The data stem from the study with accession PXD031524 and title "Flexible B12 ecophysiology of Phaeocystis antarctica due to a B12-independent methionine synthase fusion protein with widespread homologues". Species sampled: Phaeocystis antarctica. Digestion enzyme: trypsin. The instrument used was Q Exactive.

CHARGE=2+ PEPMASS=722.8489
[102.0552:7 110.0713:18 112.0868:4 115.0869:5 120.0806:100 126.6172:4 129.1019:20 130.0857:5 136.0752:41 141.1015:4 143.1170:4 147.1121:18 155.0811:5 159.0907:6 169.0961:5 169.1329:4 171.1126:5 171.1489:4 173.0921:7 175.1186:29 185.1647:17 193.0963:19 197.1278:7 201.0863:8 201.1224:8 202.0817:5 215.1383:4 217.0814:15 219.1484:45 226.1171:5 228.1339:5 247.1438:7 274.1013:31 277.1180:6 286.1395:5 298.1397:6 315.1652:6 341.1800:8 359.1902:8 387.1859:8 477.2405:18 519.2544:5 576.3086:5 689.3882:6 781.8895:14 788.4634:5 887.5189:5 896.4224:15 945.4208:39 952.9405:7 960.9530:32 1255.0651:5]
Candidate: TDGLLPAEEWADK
Match probability: 0.99
Mods: none; Molecular formula: C64H97N15O23; Mass error: -3.4 ppm; Share of listed intensity explained: 25%; Cleavages seen: 6 of 12
Interpreted peaks: {"immonium E": 102.0552, "y1-H2O": 129.1019, "y1-NH3": 130.0857, "y1": 147.1121, "immonium W": 159.0907, "b2": 217.0814, "b3": 274.1013, "y3-H2O": 315.1652, "a4": 359.1902, "b4": 387.1859, "y4": 519.2544, "y8": 945.4208}